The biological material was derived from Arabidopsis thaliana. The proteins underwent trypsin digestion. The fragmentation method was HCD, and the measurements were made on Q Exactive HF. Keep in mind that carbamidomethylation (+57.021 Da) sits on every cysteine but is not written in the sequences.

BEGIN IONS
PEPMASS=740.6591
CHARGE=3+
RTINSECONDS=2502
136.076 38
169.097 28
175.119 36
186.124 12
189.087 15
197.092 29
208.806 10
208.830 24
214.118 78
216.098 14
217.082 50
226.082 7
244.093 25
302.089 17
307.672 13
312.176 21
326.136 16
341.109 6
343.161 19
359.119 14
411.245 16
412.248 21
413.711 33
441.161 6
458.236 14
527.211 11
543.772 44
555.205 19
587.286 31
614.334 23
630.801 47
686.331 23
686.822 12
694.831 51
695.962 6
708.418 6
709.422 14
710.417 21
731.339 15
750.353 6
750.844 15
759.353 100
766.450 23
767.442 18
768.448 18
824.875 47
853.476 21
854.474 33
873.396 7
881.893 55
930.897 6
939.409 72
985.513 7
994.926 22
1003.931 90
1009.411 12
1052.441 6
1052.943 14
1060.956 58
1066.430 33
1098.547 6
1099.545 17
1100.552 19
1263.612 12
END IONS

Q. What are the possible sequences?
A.
- VNEDNMEQSSPYPDRPGER, confident, 99%

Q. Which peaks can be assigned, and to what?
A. 175.119 [y1]; 458.236 [y4]; 614.334 [y5]; 307.672 [y5^2]; 413.711 [y7^2]; 543.772 [y9^2]; 587.286 [y10^2]; 630.801 [y11^2]; 694.831 [y12^2]; 759.353 [y13^2]; 824.875 [y14^2]; 881.893 [y15^2]; 939.409 [y16^2]; 1003.931 [y17^2]; 1060.956 [y18^2]; 214.118 [b2]; 343.161 [b3]; 750.353 [y13-H2O^2]; 750.844 [y13-NH3^2]; 930.897 [y16-NH3^2]; 994.926 [y17-H2O^2]; 1052.441 [y18-NH3^2]; 197.092 [b2-NH3]; 326.136 [b3-NH3]; 441.161 [b4-NH3]; 555.205 [b5-NH3]; 186.124 [a2]; 216.098 [int(QS)]; 226.082 [int(NE-H2O)]; 244.093 [int(NE)]; 341.109 [int(NED-H2O)]; 359.119 [int(NED)]; 136.076 [Imm-Y]; 1052.943 [y18-NH3^2 13C]

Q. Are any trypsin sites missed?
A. There are none.

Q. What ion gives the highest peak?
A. That's y13^2 at m/z 759.353, in other words the last 13 residues (EQSSPYPDRPGER), charge 2+.

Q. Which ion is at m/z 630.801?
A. Ion y11^2 is the peak at m/z 630.801: the last 11 residues (SSPYPDRPGER), charge 2+.